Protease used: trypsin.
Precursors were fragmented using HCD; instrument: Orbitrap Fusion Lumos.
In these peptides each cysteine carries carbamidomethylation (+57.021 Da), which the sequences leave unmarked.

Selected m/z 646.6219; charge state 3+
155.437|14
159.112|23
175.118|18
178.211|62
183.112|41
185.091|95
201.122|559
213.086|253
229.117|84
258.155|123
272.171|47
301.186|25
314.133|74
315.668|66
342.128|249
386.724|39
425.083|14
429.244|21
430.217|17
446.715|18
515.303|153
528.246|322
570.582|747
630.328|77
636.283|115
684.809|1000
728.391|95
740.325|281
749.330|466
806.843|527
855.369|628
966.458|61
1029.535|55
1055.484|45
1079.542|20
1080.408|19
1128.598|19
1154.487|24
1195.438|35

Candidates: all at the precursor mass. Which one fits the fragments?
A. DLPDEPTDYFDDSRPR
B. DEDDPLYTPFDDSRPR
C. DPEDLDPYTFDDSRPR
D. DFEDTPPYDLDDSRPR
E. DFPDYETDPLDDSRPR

Candidate A. Matches among the b and y ions: 15 for A, 7 for B, 10 for C, 7 for D and 7 for E.

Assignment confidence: 99%
Ion assignments: 175.12 = y1 | 272.17 = y2 | 515.30 = y4 | 258.16 = y4++ | 630.33 = y5 | 315.67 = y5++ | 446.72 = y7++ | 1055.48 = y8 | 528.25 = y8++ | 636.28 = y10++ | 684.81 = y11++ | 749.33 = y12++ | 806.84 = y13++ | 855.37 = y14++ | 570.58 = y14+++ | 229.12 = b2 | 740.33 = y12-H2O++ | 201.12 = a2 | 185.09 = internal-PD-CO | 213.09 = internal-PD | 314.13 = internal-PTD | 342.13 = internal-PDE
Looks chimeric with: AASDVTGHAVGIMADLQGPK, charge 3, m/z 646.66; its peaks: 301.19 = y3 | 429.24 = y4 | 728.39 = y7 | 966.46 = b11 | 1029.54 = y10 | 1079.54 = b12 | 1128.60 = y11